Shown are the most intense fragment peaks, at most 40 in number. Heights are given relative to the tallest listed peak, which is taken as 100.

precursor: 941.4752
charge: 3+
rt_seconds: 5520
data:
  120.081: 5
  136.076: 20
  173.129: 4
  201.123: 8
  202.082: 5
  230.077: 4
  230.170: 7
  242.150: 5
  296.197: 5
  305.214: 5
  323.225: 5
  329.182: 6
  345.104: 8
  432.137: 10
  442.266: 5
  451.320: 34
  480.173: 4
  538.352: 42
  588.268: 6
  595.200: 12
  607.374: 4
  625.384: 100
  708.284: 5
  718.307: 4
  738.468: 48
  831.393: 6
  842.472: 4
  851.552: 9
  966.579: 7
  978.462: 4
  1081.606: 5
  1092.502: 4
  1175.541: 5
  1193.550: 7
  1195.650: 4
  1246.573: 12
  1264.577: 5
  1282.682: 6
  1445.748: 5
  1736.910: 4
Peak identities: 451.320 [y1+], 538.352 [y2+], 625.384 [y3+], 738.468 [y4+], 851.552 [y5+], 966.579 [y6+], 1081.606 [y7+], 1195.650 [y8+], 1282.682 [y9+], 1445.748 [y10+], 201.123 [b2+], 442.266 [b4+], 831.393 [b7+], 978.462 [b8+], 1092.502 [b9+], 1193.550 [b10+], 1264.577 [b11+], 607.374 [y3-H2O+], 296.197 [b3-H2O+], 1175.541 [b10-H2O+], 1246.573 [b11-H2O+], 173.129 [a2+], 202.082 [internal SN], 230.077 [internal ND], 242.150 [internal LQ], 329.182 [internal SLQ], 345.104 [internal NDD], 432.137 [internal SNDD], 480.173 [internal YSND], 120.081 [F immonium], 136.076 [Y immonium], 305.214 [whole tag]
Peptide: ISLQMEEFNTAIYSNDDLLSSK[+304.2071] [0.99]
Modified residues: a TMTpro tag on K22
Calculated mass: 2821.4016 Da
Mass error: +0.8 ppm
Backbone bonds with an ion: 17 of 21
From protein: Reticulon-4 (Rtn4, Q9JK11)
Residues the ladder does not order: I1-S2, L3-Q4, M5-E7

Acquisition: Biological source: Rattus norvegicus. Experimental condition: material: hippocampus; time: young adult (8 weeks old at start); tmt mix: ethanol gavage and water gavage rats; fraction: 19. Peptides were produced with trypsin as the protease. Instrument used: Q Exactive HF.